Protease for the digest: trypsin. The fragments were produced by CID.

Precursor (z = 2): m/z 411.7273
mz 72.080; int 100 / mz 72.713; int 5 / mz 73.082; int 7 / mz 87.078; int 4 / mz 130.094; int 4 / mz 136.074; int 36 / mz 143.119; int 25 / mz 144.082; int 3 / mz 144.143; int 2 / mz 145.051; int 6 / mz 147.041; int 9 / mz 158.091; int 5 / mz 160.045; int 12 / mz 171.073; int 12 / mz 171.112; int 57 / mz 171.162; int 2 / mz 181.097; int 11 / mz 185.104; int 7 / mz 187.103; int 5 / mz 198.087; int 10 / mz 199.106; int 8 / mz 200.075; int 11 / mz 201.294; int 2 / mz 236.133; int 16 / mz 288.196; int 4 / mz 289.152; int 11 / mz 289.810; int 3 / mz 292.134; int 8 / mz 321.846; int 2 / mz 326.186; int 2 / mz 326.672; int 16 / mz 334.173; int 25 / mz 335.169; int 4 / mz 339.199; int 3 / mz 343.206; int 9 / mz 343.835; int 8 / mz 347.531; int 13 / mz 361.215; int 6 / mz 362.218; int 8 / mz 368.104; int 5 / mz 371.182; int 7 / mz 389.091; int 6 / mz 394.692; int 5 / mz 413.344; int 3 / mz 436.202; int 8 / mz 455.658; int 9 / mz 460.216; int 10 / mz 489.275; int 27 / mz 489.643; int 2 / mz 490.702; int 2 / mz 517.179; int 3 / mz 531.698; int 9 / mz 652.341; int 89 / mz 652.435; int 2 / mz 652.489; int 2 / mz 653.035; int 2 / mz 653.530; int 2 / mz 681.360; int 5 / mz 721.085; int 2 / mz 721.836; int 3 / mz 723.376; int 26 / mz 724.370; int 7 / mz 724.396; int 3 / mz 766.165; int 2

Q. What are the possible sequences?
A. VAYQSVR (prob. 85%)

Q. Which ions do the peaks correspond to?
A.
* 361.215 = y3
* 489.275 = y4
* 652.341 = y5
* 326.672 = y5^2
* 723.376 = y6
* 171.112 = b2
* 334.173 = b3
* 158.091 = y1-17
* 343.206 = y3-18
* 236.133 = y4-18^2
* 143.119 = a2
* 72.080 = imm V
* 136.074 = imm Y
* 73.082 = imm V+i

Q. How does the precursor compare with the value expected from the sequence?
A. m/z (calc) = 411.7271; error = +0.6 ppm.

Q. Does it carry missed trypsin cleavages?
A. Missed cleavages: none.